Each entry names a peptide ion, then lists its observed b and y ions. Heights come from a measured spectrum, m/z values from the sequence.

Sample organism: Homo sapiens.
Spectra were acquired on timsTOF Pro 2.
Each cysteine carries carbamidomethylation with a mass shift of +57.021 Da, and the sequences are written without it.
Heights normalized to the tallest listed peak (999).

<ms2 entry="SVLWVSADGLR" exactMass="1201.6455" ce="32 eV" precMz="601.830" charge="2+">
<peak_mz>300.19 345.22 460.25 486.27 531.29 618.32 717.39 903.47 1016.55</peak_mz>
<h>409 651 151 772 166 469 999 954 605</h>
<label>"b3" "y3" "y4" "b4" "y5" "y6" "y7" "y8" "y9"</label>
</ms2>

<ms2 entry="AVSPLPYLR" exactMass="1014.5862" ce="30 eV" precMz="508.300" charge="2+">
<peak_mz>258.14 288.20 451.27 548.32 661.40 758.46 841.48 845.49</peak_mz>
<h>114 119 123 999 246 348 97 304</h>
<label>"b3" "y2" "y3" "y4" "y5" "y6" "b8" "y7"</label>
</ms2>

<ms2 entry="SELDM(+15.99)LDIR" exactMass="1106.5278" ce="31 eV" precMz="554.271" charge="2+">
<peak_mz>288.20 330.17 403.23 516.31 663.35 778.38 891.46</peak_mz>
<h>469 826 999 284 395 160 888</h>
<label>"y2" "b3" "y3" "y4" "y5" "y6" "y7"</label>
</ms2>

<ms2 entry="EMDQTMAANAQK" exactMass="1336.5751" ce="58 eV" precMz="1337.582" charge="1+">
<peak_mz>531.29 602.33 605.22 736.26 962.47 992.38 1063.42 1077.50 1191.48</peak_mz>
<h>447 477 567 492 373 313 581 999 149</h>
<label>"y5" "y6" "b5" "b6" "y9" "b9" "b10" "y10" "b11"</label>
</ms2>

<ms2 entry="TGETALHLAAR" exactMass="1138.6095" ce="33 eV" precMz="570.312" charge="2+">
<peak_mz>288.12 317.19 389.17 430.28 460.20 567.34 573.29 680.42 710.35 751.46 852.51 981.55 1038.57</peak_mz>
<h>168 496 233 547 241 999 80 416 270 430 525 343 547</h>
<label>"b3" "y3" "b4" "y4" "b5" "y5" "b6" "y6" "b7" "y7" "y8" "y9" "y10"</label>
</ms2>

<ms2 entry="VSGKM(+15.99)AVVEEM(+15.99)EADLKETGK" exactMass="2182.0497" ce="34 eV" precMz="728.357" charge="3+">
<peak_mz>305.18 562.32 597.28 698.32 747.85 1042.50 1193.55 1393.63 1395.63</peak_mz>
<h>353 338 676 999 485 367 162 147 353</h>
<label>"y3" "y5" "b11²⁺" "y12²⁺" "y13²⁺" "y19²⁺" "b11" "b13" "y12"</label>
</ms2>

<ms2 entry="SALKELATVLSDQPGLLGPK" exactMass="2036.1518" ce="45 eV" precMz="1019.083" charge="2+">
<peak_mz>272.16 301.19 414.27 529.30 642.38 681.43 713.42 913.54 924.51 1011.55 1026.62 1124.63 1228.68 1324.75 1395.78 1508.87 1637.91</peak_mz>
<h>486 999 324 432 580 175 391 391 283 621 945 500 297 688 472 472 149</h>
<label>"b3" "y3" "y4" "b5" "b6" "y7" "b7" "b9" "y9" "y10" "b10" "y11" "b12" "y13" "y14" "y15" "y16"</label>
</ms2>